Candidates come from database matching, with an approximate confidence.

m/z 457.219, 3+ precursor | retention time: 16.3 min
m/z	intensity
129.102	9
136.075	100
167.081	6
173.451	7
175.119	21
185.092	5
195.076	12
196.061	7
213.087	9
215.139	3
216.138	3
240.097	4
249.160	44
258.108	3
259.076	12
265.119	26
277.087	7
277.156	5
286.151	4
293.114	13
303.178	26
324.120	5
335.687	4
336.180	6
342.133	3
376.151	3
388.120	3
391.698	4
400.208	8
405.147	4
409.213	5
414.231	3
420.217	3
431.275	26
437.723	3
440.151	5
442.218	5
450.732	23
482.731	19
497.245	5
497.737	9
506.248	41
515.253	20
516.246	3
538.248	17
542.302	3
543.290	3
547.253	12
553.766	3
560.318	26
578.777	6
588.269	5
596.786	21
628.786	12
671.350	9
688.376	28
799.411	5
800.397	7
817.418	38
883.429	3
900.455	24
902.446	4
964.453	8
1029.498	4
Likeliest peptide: LYEM(+15.99)EQEKQR (firm)
Monoisotopic mass: 1368.6344 Da | Intensity explained: 78% | Cleavages seen: 9 of 9 | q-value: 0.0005 | Observed mass: 1368.635 Da | Residues the ladder does not order: none
Fragment annotation: Imm-Y = 136.08 | y(1) = 175.12 | y(3)++ = 216.14 | internal EQ-H2O = 240.10 | a(2) = 249.16 | internal EQ = 258.11 | internal EM(+15.99)-H2O = 259.08 | internal YE-CO = 265.12 | internal EM(+15.99) = 277.09 | b(2) = 277.16 | y(2)-NH3 = 286.15 | internal YE = 293.11 | y(2) = 303.18 | y(5)-H2O++ = 335.69 | y(5)-NH3++ = 336.18 | y(6)-H2O++ = 400.21 | internal M(+15.99)EQ = 405.15 | y(6)++ = 409.21 | y(3) = 431.28 | internal YEM(+15.99) = 440.15 | y(7)-CH4SO++ = 450.73 | y(7)++ = 482.73 | y(8)-CH4SO++ = 515.25 | y(8)-H2O++ = 538.25 | y(4)-H2O = 542.30 | y(4)-NH3 = 543.29 | y(8)++ = 547.25 | y(4) = 560.32 | y(9)-CH4SO++ = 596.79 | y(9)++ = 628.79 | y(5)-NH3 = 671.35 | y(5) = 688.38 | y(6)-H2O = 799.41 | y(6)-NH3 = 800.40 | y(6) = 817.42 | y(7)-CH4SO = 900.46 | y(7) = 964.45 | y(8)-CH4SO = 1029.50

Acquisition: The sample was prepared from Fusobacterium nucleatum subsp. nucleatum ATCC 23726. The sample: strain: ATCC 23726. Enzyme used for proteolysis: trypsin. Setup: Orbitrap Fusion, HCD.